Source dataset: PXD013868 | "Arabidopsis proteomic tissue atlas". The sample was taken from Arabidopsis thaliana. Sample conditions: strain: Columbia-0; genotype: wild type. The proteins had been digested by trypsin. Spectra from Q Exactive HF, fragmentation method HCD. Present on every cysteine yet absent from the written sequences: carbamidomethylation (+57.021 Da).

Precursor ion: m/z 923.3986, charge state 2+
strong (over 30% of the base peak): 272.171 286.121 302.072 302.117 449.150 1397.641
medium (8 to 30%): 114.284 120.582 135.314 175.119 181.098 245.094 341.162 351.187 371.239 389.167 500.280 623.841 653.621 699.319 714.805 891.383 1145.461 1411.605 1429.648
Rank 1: M[Oxidation]PGM[Oxidation]PGVDNDNWEVPR
Est. probability: 90%
Chemical formula: C77H116N22O27S2; Theoretical neutral mass: 1844.7822 Da; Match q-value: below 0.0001; Residues the ladder does not order: M1-P2, P5-W12
Peak labels:
175.119 → y1
181.098 → b2-CH4SO
245.094 → b2
272.171 → y2
302.117 → b3
371.239 → y3
449.150 → b4
500.280 → y4
699.319 → y12^2
1397.641 → y12